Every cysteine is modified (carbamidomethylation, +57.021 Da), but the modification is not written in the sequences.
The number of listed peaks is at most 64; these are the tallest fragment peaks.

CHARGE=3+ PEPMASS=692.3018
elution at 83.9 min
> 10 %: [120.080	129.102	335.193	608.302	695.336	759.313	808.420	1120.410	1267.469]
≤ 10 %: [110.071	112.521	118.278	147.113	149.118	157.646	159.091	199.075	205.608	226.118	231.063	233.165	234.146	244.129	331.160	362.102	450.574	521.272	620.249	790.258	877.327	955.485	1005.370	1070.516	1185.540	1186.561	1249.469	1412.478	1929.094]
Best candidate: DKSPSEDMDDFISSWTSK - 99%
Modifications: none | Chemical formula: C88H131N21O35S | Theoretical neutral mass: 2073.8837 Da | Explained intensity: 87% | Cleavages seen: 13 of 17 | Precursor neutral mass: 2073.884 Da | Order not shown by the fragments: D1-K2, P4-D7
Ion assignments:
120.080 imm. F
129.102 y1-18
147.113 y1
159.091 imm. W
205.608 b4-18^2+
226.118 b2-18
231.063 internal DD
234.146 y2
244.129 b2
331.160 b3
335.193 y3
362.102 internal DMD
521.272 y4
608.302 y5
695.336 y6
759.313 b7
808.420 y7
955.485 y8
1005.370 b9
1070.516 y9
1120.410 b10
1185.540 y10
1249.469 b11-18
1267.469 b11

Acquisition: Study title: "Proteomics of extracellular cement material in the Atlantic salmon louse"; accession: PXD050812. The origin of the sample is Lepeophtheirus salmonis. The sample: material: cement (egg string material); time: adult female; extract: SDS-PAGE gel band at 100 kDa. Protein cleavage by trypsin. The spectra come from Orbitrap Eclipse, and fragmentation was by HCD.